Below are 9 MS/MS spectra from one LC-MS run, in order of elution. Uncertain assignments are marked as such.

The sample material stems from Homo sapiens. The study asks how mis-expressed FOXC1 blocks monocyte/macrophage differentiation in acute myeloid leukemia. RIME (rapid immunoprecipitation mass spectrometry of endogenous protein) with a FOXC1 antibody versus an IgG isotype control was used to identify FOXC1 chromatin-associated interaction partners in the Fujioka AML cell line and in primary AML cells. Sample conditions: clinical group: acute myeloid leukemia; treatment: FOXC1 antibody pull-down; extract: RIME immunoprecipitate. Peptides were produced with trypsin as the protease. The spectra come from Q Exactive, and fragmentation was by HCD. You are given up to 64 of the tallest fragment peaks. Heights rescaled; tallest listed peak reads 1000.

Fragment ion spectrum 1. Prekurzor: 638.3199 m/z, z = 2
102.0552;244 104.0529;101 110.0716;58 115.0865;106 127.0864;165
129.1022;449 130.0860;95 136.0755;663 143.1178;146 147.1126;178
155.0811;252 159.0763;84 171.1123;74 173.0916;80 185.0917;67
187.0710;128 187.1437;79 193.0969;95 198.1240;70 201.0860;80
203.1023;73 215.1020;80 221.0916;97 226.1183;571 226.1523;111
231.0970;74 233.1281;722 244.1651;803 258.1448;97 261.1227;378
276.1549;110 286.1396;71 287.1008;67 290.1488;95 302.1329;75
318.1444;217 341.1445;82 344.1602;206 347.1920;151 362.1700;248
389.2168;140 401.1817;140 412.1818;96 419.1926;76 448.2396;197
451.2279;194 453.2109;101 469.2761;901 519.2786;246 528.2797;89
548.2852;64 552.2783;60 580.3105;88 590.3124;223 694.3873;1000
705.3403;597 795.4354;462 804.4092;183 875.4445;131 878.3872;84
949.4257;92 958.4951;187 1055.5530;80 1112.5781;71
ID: YGPYTPQPQPK
Reliability: high
PTMs: none | Share of listed intensity explained: 68% | Neutral mass: 1274.625 Da | Termini: one end was not made by the enzyme | Residues the ladder does not order: P6-Q7, P8-Q9
Peaks accounted for: 127.0864 [internal GP-CO], 129.1022 [y1-H2O], 130.0860 [y1-NH3], 136.0755 [imm Y], 147.1126 [y1], 155.0811 [internal GP], 193.0969 [a2], 198.1240 [internal PQ-CO], 221.0916 [b2], 226.1183 [internal PQ], 233.1281 [internal PY-CO], 244.1651 [y2], 261.1227 [internal PY], 290.1488 [a3], 318.1444 [b3], 344.1602 [internal PYT-H2O], 362.1700 [internal PYT], 389.2168 [y7-H2O²⁺], 419.1926 [internal GPYT], 451.2279 [internal PQPQ], 469.2761 [y4], 519.2786 [y9-H2O²⁺], 528.2797 [y9²⁺], 548.2852 [internal PQPQP], 580.3105 [y5-NH3], 694.3873 [y6], 795.4354 [y7], 958.4951 [y8], 1055.5530 [y9], 1112.5781 [y10]

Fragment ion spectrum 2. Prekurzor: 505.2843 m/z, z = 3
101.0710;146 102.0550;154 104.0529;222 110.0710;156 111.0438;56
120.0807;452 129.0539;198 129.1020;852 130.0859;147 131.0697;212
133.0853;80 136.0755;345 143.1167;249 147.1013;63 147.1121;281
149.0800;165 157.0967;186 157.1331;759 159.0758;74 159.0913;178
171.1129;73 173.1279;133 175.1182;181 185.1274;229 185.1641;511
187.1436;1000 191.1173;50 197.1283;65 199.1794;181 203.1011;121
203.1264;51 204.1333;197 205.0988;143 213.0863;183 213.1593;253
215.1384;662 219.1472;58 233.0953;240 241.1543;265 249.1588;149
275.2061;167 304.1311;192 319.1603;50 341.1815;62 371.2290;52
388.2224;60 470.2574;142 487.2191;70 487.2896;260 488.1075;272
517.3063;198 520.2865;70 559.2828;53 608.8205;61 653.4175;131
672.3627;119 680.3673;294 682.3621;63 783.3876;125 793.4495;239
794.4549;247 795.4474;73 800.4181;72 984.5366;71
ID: ALITMAIQNAPDKK
Reliability: high
PTMs: none | Share of listed intensity explained: 30% | Neutral mass: 1512.831 Da | Termini: one end was not made by the enzyme | Residues the ladder does not order: A1-L2, T4-M5, A6-I7, N9-A10, P11-D12
Peaks accounted for: 101.0710 [imm Q], 104.0529 [imm M], 129.1020 [y1-H2O], 130.0859 [y1-NH3], 147.1121 [y1], 157.1331 [a2], 185.1274 [b2], 275.2061 [y2], 304.1311 [internal TMA], 341.1815 [internal PDK], 470.2574 [y4-NH3], 487.2896 [y4], 608.8205 [y11²⁺], 672.3627 [y6], 783.3876 [y7-NH3], 800.4181 [y7], 984.5366 [y9]

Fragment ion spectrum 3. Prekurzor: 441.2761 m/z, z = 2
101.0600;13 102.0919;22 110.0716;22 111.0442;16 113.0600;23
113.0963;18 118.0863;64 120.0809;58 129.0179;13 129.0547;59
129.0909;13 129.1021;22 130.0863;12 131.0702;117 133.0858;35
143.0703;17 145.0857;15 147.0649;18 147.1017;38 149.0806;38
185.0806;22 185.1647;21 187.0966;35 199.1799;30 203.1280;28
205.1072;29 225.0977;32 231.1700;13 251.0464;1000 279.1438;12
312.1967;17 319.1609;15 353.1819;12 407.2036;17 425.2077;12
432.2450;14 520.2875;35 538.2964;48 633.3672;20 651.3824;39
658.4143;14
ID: LLSHSLLV
Reliability: low
Neutral mass: 880.538 Da
Peaks accounted for: 110.0716 [imm H], 118.0863 [y1], 199.1799 [a2], 231.1700 [y2], 520.2875 [b5-H2O], 538.2964 [b5], 633.3672 [b6-H2O], 651.3824 [b6]

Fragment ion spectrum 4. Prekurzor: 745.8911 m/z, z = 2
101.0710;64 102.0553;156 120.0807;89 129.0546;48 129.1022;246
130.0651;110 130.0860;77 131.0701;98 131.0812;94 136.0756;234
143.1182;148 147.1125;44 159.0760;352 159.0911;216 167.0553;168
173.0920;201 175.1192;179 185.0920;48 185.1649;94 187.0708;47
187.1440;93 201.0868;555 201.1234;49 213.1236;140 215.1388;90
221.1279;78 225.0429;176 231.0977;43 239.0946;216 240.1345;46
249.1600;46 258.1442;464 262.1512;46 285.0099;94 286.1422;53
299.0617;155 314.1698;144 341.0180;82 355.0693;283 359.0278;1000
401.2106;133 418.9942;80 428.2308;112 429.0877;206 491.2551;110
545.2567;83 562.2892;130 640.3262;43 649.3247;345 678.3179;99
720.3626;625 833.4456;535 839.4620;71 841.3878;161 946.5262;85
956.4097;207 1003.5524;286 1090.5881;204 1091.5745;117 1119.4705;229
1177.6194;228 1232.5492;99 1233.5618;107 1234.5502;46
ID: AELSSGLLASAAASSR
Reliability: high
PTMs: none | Share of listed intensity explained: 41% | Neutral mass: 1489.768 Da | Termini: one end was not made by the enzyme | Residues the ladder does not order: A1-E2, A12-S14
Peaks accounted for: 102.0553 [imm E], 173.0920 [a2], 175.1192 [y1], 201.0868 [b2], 240.1345 [internal SGL-H2O], 258.1442 [internal SGL], 262.1512 [y2], 314.1698 [b3], 491.2551 [y5], 545.2567 [b6], 562.2892 [y6], 640.3262 [b7-H2O], 649.3247 [y7], 720.3626 [y8], 833.4456 [y9], 946.5262 [y10], 1003.5524 [y11], 1090.5881 [y12], 1177.6194 [y13]

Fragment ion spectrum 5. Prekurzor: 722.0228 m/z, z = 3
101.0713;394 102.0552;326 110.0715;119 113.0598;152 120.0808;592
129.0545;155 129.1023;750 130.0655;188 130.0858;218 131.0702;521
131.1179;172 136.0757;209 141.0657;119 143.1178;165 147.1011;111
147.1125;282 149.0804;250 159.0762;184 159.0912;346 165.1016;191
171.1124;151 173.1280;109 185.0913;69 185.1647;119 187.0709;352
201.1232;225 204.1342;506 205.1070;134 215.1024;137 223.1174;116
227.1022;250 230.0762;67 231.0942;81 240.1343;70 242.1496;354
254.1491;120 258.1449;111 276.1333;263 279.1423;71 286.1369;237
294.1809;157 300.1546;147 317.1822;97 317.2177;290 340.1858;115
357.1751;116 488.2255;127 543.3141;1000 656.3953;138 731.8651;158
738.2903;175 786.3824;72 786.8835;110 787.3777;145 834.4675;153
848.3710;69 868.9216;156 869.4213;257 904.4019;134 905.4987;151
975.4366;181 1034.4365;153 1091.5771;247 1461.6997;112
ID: ADLQFQNSSEMEKIPEIGK
Reliability: high
PTMs: none | Share of listed intensity explained: 45% | Neutral mass: 2163.047 Da | Termini: one end was not made by the enzyme | Residues the ladder does not order: A1-D2, F5-K13, P15-E16
Peaks accounted for: 101.0713 [imm Q], 102.0552 [imm E], 120.0808 [imm F], 129.1023 [y1-H2O], 130.0858 [y1-NH3], 147.1125 [y1], 159.0762 [a2], 187.0709 [b2], 204.1342 [y2], 300.1546 [b3], 317.2177 [y3], 340.1858 [internal IPE], 357.1751 [internal DLQ], 543.3141 [y5], 656.3953 [y6], 786.3824 [y14-H2O²⁺], 786.8835 [y14-NH3²⁺], 868.9216 [y15²⁺], 869.4213 [y15²⁺ iso1]

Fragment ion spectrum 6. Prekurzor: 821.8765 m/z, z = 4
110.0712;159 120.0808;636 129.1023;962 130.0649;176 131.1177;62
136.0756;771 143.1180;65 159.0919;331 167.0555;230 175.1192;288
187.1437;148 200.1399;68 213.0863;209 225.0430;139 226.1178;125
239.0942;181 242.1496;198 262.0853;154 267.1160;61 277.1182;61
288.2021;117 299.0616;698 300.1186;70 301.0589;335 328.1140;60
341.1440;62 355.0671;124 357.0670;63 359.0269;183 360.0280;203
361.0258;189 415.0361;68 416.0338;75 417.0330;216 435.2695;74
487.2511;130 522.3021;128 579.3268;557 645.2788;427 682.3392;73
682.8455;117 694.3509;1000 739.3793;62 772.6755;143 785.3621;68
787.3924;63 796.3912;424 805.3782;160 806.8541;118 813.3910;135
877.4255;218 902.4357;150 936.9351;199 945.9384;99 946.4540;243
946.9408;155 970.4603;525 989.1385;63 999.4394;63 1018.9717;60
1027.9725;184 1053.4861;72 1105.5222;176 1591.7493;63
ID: DDKKPGKGSYWTLDPDSYNM(+15.99)FEN(+0.98)GSFLR
Reliability: fairly high
PTMs: oxidation on M20 and deamidation on N23 | Share of listed intensity explained: 49% | Neutral mass: 3283.477 Da | Residues the ladder does not order: D1-K4, P5-T12, L13-D14, P15-D16, Y18-M20, F21-E22
Peaks accounted for: 120.0808 [imm F], 136.0756 [imm Y], 159.0919 [imm W], 175.1192 [y1], 213.0863 [internal DP], 262.0853 [internal NM(+15.99)], 277.1182 [internal FE], 288.2021 [y2], 300.1186 [internal PDS], 328.1140 [internal DPD], 341.1440 [b3-H2O], 435.2695 [y3], 487.2511 [b4], 522.3021 [y4], 579.3268 [y5], 682.3392 [b12²⁺], 682.8455 [b12²⁺ iso1], 694.3509 [y6], 787.3924 [b14-H2O²⁺], 796.3912 [b14²⁺], 805.3782 [y7-H2O], 902.4357 [b16²⁺], 936.9351 [b17-H2O²⁺], 945.9384 [b17²⁺], 970.4603 [y8], 1018.9717 [b18-NH3²⁺], 1591.7493 [b14]

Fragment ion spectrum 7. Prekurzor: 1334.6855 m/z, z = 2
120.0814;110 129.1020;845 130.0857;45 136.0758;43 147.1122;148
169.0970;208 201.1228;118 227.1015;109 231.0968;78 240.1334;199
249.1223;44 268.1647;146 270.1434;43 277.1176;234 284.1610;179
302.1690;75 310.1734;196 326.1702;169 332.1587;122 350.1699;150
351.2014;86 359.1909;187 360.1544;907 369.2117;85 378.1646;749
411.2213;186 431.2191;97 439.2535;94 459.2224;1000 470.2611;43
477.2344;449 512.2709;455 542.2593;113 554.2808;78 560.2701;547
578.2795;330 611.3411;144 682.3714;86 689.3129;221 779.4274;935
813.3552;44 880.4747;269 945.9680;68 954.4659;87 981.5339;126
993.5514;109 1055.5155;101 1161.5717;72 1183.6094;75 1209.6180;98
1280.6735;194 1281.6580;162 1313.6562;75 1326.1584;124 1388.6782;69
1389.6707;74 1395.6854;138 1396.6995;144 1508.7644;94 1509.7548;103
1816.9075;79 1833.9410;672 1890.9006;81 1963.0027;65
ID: (+27.99)-TFTVTEKPEVIDASELTPAVTTYK
Reliability: fairly high
PTMs: formylation on the N-terminus | Share of listed intensity explained: 89% | Neutral mass: 2667.356 Da | Residues the ladder does not order: T1-F2, P8-V10, S14-E15
Peaks accounted for: 120.0814 [imm F], 129.1020 [y1-H2O], 130.0857 [y1-NH3], 136.0758 [imm Y], 147.1122 [y1], 169.0970 [internal PA], 201.1228 [internal TV], 227.1015 [internal PE], 231.0968 [internal TE], 249.1223 [a2], 268.1647 [internal PAV], 270.1434 [internal TPA], 277.1176 [b2], 284.1610 [internal TVT-H2O], 302.1690 [internal TVT], 310.1734 [y2], 326.1702 [internal PEV], 350.1699 [a3], 359.1909 [internal TEK], 360.1544 [b3-H2O], 369.2117 [internal TPAV], 378.1646 [b3], 411.2213 [y3], 439.2535 [internal PEVI], 459.2224 [b4-H2O], 470.2611 [internal PAVTT], 477.2344 [b4], 512.2709 [y4], 554.2808 [internal PEVID], 560.2701 [b5-H2O], 578.2795 [b5], 611.3411 [y5], 682.3714 [y6], 689.3129 [b6-H2O], 779.4274 [y7], 880.4747 [y8], 981.5339 [y18²⁺], 993.5514 [y9], 1209.6180 [y11], 1280.6735 [y12], 1326.1584 [parent-NH3²⁺], 1388.6782 [b12], 1389.6707 [b12 iso1], 1395.6854 [y13], 1396.6995 [y13 iso1], 1508.7644 [y14], 1509.7548 [y14 iso1], 1816.9075 [y17-NH3], 1833.9410 [y17]

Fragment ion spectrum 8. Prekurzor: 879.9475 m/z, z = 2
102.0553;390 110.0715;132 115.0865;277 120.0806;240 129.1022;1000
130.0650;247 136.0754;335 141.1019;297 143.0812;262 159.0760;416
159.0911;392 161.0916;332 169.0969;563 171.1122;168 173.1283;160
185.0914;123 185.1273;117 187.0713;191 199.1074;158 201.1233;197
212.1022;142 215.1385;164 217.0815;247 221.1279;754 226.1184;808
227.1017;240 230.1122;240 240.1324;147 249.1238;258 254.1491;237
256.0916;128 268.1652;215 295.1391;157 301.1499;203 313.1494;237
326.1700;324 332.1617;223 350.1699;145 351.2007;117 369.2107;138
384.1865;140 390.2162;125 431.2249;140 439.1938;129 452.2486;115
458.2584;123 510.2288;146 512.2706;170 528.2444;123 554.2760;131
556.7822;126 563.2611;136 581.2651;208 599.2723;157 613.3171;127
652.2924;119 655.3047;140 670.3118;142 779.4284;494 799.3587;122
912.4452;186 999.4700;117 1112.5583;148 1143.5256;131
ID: GSPQSAAAELSSGLLASAAA
Reliability: fairly high
PTMs: none | Share of listed intensity explained: 19% | Neutral mass: 1757.880 Da | Termini: one end was not made by the enzyme | Residues the ladder does not order: G1-A6, S12-G13, L14-A18
Peaks accounted for: 102.0553 [imm E], 143.0812 [y2-H2O], 161.0916 [y2], 301.1499 [y4-H2O], 439.1938 [b5-H2O], 510.2288 [b6-H2O], 528.2444 [b6], 581.2651 [b7-H2O], 599.2723 [b7], 652.2924 [b8-H2O], 670.3118 [b8], 799.3587 [b9], 912.4452 [b10], 999.4700 [b11], 1143.5256 [b13]

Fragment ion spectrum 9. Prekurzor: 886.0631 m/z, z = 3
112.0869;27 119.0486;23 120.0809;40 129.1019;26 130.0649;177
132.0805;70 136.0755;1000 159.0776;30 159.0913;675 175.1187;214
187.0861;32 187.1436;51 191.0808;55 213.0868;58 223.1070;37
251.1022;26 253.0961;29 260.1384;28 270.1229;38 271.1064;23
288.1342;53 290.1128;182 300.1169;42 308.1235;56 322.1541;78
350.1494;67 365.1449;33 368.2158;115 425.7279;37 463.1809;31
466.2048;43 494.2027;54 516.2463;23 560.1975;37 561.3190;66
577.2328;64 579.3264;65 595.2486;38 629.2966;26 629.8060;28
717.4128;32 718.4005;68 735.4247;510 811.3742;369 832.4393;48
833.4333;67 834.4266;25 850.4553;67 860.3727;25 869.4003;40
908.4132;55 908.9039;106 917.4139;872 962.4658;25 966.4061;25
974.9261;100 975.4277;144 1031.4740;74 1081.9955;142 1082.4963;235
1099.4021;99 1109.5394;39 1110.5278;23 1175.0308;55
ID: GSYWTLDPDSYNMFEN(+0.98)GSFLRR
Reliability: fairly high
PTMs: deamidation on N16 | Share of listed intensity explained: 85% | Neutral mass: 2655.167 Da | Residues the ladder does not order: G1-Y3, P8-D9, S10-E15, G17-R21
Peaks accounted for: 112.0869 [imm R-NH3], 120.0809 [imm F], 136.0755 [imm Y], 159.0913 [imm W], 175.1187 [y1], 213.0868 [internal DP], 223.1070 [internal SY-CO], 251.1022 [internal SY], 260.1384 [internal WT-CO], 270.1229 [internal WT-H2O], 288.1342 [internal WT], 290.1128 [b3-H2O], 300.1169 [internal PDS], 308.1235 [b3], 322.1541 [internal YW-CO], 350.1494 [internal YW], 365.1449 [internal SYN], 368.2158 [y6²⁺], 425.7279 [y7²⁺], 463.1809 [internal PDSY], 466.2048 [a4], 494.2027 [b4], 516.2463 [internal WTLD], 595.2486 [b5], 717.4128 [y6-H2O], 718.4005 [y6-NH3], 735.4247 [y6], 811.3742 [y13²⁺], 832.4393 [y7-H2O], 850.4553 [y7], 860.3727 [y14-NH3²⁺], 908.4132 [y15-H2O²⁺], 908.9039 [y15-NH3²⁺], 917.4139 [y15²⁺], 962.4658 [y8-NH3], 966.4061 [y16-NH3²⁺], 974.9261 [y16²⁺], 975.4277 [y16²⁺ iso1], 1031.4740 [y17²⁺], 1081.9955 [y18²⁺], 1082.4963 [y18²⁺ iso1], 1109.5394 [y9-NH3], 1175.0308 [y19²⁺]